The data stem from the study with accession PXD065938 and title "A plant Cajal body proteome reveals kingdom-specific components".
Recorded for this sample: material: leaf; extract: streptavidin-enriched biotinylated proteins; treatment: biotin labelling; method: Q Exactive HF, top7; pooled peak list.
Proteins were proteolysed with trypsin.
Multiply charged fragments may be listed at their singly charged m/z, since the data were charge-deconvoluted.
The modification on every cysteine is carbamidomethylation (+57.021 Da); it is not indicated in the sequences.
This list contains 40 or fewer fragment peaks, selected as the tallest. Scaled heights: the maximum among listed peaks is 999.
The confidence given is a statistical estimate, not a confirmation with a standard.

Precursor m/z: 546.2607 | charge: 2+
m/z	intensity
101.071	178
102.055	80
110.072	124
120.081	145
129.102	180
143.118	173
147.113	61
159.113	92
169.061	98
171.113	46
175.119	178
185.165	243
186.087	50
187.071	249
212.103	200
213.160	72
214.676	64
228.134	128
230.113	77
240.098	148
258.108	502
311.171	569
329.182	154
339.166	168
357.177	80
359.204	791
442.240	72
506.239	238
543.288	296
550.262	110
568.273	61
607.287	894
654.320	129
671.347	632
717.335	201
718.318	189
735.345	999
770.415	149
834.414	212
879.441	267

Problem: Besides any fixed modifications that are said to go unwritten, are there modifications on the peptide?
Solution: Yes, it has oxidation on M7.

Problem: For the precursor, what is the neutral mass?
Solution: Taking the proton mass 1.00728 off the m/z and then multiplying by 2 gives 1090.507 Da.

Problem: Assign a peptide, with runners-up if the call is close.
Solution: EGAVQTM(ox)PSR
Conf.: confident

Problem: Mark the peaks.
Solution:
175.119: y1
359.204: y3
506.239: y4
607.287: y5
735.345: y6
834.414: y7
187.071: b2
258.108: b3
357.177: b4
442.240: y4-CH4SO
543.288: y5-CH4SO
671.347: y6-CH4SO
717.335: y6-H2O
718.318: y6-NH3
770.415: y7-CH4SO
169.061: b2-H2O
240.098: b3-H2O
339.166: b4-H2O
568.273: b6-H2O
102.055: a1
230.113: a3
329.182: a4
143.118: internal-AV-CO
171.113: internal-AV
228.134: internal-VQ
101.071: immonium Q